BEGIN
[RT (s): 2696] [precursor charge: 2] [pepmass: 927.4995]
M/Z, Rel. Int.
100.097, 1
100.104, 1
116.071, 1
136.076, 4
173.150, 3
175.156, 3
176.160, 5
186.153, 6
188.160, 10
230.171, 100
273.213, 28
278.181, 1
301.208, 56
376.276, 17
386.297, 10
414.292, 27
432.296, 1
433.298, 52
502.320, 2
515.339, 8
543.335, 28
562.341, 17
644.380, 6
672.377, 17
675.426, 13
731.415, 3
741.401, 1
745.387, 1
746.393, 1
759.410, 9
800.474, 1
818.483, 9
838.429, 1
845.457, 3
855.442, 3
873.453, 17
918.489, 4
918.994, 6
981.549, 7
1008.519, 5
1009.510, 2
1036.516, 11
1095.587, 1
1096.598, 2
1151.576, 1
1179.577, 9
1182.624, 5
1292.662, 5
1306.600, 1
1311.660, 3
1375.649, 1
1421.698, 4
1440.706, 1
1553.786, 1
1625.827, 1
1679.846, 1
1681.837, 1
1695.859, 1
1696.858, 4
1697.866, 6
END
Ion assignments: 376.28: y1 +K(+229.16); 433.30: y2 +G; 562.34: y3 +E; 675.43: y4 +L; 818.48: y5 +E(+14.02); 981.55: y6 +Y; 1095.59: y7 +N; 1182.62: y8 +S; 1311.66: y9 +E; 1440.71: y10 +E; 1553.79: y11 +L; 301.21: b1 +(+229.16)-A; 414.29: b2 +L; 543.34: b3 +E; 672.38: b4 +E; 759.41: b5 +S; 873.45: b6 +N; 1036.52: b7 +Y; 1179.58: b8 +E(+14.02); 1292.66: b9 +L; 1421.70: b10 +E; 800.47: y5-H2O; 741.40: b5-H2O; 855.44: b6-H2O; 273.21: a1; 386.30: a2; 515.34: a3; 644.38: a4; 731.42: a5; 845.46: a6; 1008.52: a7; 1151.58: a8; 918.49: parent-H2O++; 918.99: parent-NH3++; 136.08: immonium Y; 230.17: tag ion
Candidate: (+229.16)-ALEESNYE(+14.02)LEGK(+229.16) (prob. 0.90)
Precursor mass error: +1.1 ppm; Intensity explained: 89%; Precursor neutral mass: 1852.984 Da; Stretches of unproven order: none

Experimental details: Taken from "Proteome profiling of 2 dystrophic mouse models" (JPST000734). Material from Mus musculus was analysed. Conditions of this sample: strain: C57BL/6 background; material: tibialis anterior muscle; health: mixed: healthy and Duchenne muscular dystrophy models; time: 16 weeks of age; multiplexed genotypes: wild type, mdx, mdx52 (3 mice each); fraction: IEF fraction 35. The protein sample was treated with trypsin for digestion. Fragmentation by HCD; spectra measured on Q Exactive.